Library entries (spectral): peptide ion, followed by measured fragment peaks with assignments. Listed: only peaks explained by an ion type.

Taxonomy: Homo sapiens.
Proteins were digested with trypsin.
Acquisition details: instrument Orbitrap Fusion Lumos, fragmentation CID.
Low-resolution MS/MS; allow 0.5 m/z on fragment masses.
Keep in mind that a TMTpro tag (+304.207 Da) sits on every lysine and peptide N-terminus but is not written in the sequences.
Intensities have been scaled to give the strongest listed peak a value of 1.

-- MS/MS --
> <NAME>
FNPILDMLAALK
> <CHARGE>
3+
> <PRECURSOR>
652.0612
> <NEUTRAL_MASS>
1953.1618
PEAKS
{451.37, 0.69} "y1"
{546.44, 0.04} "y2-H2O"
{564.39, 0.23} "y2"
{565.43, 0.10} "y2 iso1"
{568.66, 0.19} "b7++"
{617.46, 0.18} "y3-H2O"
{635.44, 0.15} "y3"
{636.47, 0.05} "y3 iso1"
{696.28, 1.00} "b10++"
{706.57, 0.05} "y4"
{707.52, 0.02} "y4 iso1"
{1004.52, 0.03} "b6"
{1005.61, 0.02} "b6 iso1"
Confidence in the match: 95%

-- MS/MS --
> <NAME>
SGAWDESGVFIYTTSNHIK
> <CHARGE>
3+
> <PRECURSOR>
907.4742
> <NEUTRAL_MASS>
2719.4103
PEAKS
{451.42, 1.00} "y1"
{452.34, 0.19} "y1 iso1"
{564.38, 0.35} "y2"
{597.45, 0.28} "b9++"
{701.54, 0.36} "y3"
{702.43, 0.18} "y3 iso1"
{706.43, 0.30} "b4"
{764.53, 0.24} "y10++"
{815.44, 0.33} "y4"
{821.62, 0.41} "b5"
{884.64, 0.35} "y5-H2O"
{885.91, 0.60} "y13++"
{950.57, 0.29} "b6 or y14++"
{1003.67, 0.34} "y6"
{1079.24, 0.50} "b17++"
{1094.73, 0.47} "b8"
{1095.55, 0.18} "b8 iso1"
{1104.60, 0.28} "y7"
{1135.77, 0.47} "b18++"
{1193.56, 0.30} "b9"
{1453.72, 0.25} "b11"
Confidence in the match: 99%

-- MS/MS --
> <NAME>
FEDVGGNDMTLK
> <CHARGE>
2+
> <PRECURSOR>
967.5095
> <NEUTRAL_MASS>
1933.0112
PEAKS
{451.31, 0.62} "y1"
{452.31, 0.24} "b1"
{564.46, 0.22} "y2"
{581.25, 0.35} "b2"
{665.39, 0.20} "y3"
{696.41, 1.00} "b3"
{697.35, 0.14} "b3 iso1"
{777.45, 0.32} "b4-H2O"
{795.45, 0.57} "b4"
{796.50, 0.96} "y4"
{797.65, 0.22} "y4 iso1"
{852.46, 0.19} "b5"
{958.66, 0.92} "precursor-H2O++"
{1023.59, 0.19} "b7"
{1082.54, 0.33} "y7"
{1138.59, 0.62} "b8"
{1139.61, 1.00} "y8"
{1140.54, 0.20} "y8 iso1"
{1238.67, 0.83} "y9"
{1239.69, 0.31} "y9 iso1"
{1269.56, 0.18} "b9"
{1270.74, 0.16} "b9 iso1"
{1336.66, 0.19} "y10-NH3"
{1352.59, 0.14} "b10-H2O"
{1353.74, 0.35} "y10"
{1465.68, 0.16} "b11-H2O or y11-NH3"
{1482.74, 0.25} "y11"
{1483.69, 0.42} "b11"
{1484.73, 0.20} "b11 iso1"
Confidence in the match: 99%

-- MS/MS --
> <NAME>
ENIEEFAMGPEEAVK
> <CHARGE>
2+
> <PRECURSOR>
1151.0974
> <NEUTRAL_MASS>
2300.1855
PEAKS
{451.40, 0.97} "y1"
{548.38, 0.65} "b2"
{549.41, 0.23} "b2 iso1"
{550.32, 0.24} "y2"
{621.48, 0.26} "y3"
{661.45, 0.29} "b3"
{756.49, 0.80} "y11++"
{790.55, 0.34} "b4"
{902.59, 0.26} "b5-NH3"
{919.44, 0.48} "b5"
{976.59, 0.49} "y6"
{977.62, 0.32} "y6 iso1"
{1033.67, 1.00} "y7"
{1066.56, 0.46} "b6"
{1137.57, 0.81} "b7"
{1164.69, 0.27} "y8"
{1235.62, 0.47} "y9"
{1268.69, 0.74} "b8"
{1308.71, 0.21} "b9-NH3"
{1325.65, 0.40} "b9"
{1382.70, 0.31} "y10"
Confidence in the match: 99%

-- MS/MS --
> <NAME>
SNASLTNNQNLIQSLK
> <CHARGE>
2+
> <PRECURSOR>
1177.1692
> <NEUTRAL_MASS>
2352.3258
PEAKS
{451.38, 0.95} "y1"
{452.38, 0.29} "y1 iso1"
{506.30, 0.22} "b2"
{564.42, 0.42} "y2"
{577.43, 0.25} "b3"
{651.49, 0.91} "y3"
{652.47, 0.40} "y3 iso1"
{664.44, 0.41} "b4"
{761.48, 0.23} "y4-H2O"
{762.53, 0.53} "y4-NH3"
{763.59, 0.24} "y4-NH3 iso1"
{777.50, 0.43} "b5"
{779.64, 1.00} "y4"
{780.63, 0.39} "y4 iso1"
{878.54, 0.47} "b6"
{879.51, 0.20} "b6 iso1"
{892.66, 0.61} "y5"
{992.61, 0.42} "b7"
{993.65, 0.21} "b7 iso1"
{1005.75, 0.42} "y6"
{1006.62, 0.32} "y6 iso1"
{1106.60, 0.60} "b8"
{1107.57, 0.33} "b8 iso1"
{1119.75, 0.46} "y7"
{1234.61, 0.30} "b9"
{1348.70, 0.38} "b10"
{1361.80, 0.24} "y9"
{1444.77, 0.20} "b11-NH3"
{1445.77, 0.19} "b11-NH3 iso1"
{1461.72, 0.58} "b11"
{1475.82, 0.29} "y10"
{1557.78, 0.37} "b12-NH3"
{1574.83, 0.55} "b12"
{1686.01, 0.30} "b13-NH3"
{1686.96, 0.39} "b13-NH3 iso1"
{1702.92, 0.30} "b13"
{1885.99, 0.63} "b15-NH3"
{1887.02, 0.43} "b15-NH3 iso1"
Confidence in the match: 99%